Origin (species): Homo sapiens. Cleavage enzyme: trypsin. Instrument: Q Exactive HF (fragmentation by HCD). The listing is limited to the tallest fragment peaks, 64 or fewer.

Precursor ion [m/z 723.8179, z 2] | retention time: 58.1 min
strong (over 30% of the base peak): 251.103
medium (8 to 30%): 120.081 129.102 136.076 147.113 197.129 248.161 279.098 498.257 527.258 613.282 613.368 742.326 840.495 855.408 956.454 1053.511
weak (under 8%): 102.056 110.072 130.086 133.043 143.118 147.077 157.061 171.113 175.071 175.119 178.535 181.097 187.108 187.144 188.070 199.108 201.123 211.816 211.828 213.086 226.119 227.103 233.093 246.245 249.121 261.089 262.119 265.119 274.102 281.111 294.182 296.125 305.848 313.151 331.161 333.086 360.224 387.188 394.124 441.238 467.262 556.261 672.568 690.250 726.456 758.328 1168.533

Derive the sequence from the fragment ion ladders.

The 2+ precursor at m/z 723.8179 corresponds to a neutral mass of 1445.621 Da.

Take water plus a proton (19.018) as the start and read the y series from the C-terminus:
y1 147.113: +128.095 = K
y2 248.161: +101.048 = T
y4 498.257: +250.096 = a gap that fits S + Y (order open)
y5 613.282: +115.025 = D
y6 742.326: +129.044 = E
y7 855.408: +113.082 = L/I
y8 956.454: +101.046 = T
y9 1053.511: +97.057 = P
y10 1168.533: +115.022 = D
MH+ minus the last y ion: 278.10 = a gap that fits D + Y, or F + M, or M + M(+15.99) (order open)

b series, read from the N-terminus, beginning at a proton (1.007):
b2 279.098: +278.091 = a gap that fits D + Y, or F + M, or M + M(+15.99) (order open)
b3 394.124: +115.026 = D

Result: [278.091]DPTLED[250.096]TK, incomplete where a mass is shown. Any L could be I.

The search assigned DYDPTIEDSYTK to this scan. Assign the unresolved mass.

278.091 Da is DY, whose residues add up to 278.090.
250.096 Da is SY, whose residues add up to 250.095.
Whole peptide: calculated 1445.620 Da, measured 1445.621.

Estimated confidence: 99%
Fragment matches:
102.056  immonium E
129.102  y1-H2O
130.086  y1-NH3
136.076  immonium Y
147.113  y1
171.113  int. PT-CO
181.097  int. PT-H2O
199.108  int. PT
213.086  int. DP
248.161  y2
251.103  a2
261.089  b2-H2O
265.119  int. YT
279.098  b2
394.124  b3
441.238  int. PTIE
498.257  y4
527.258  y9++
556.261  int. PTIED
613.282  y5
742.326  y6
855.408  y7
956.454  y8
1053.511  y9
1168.533  y10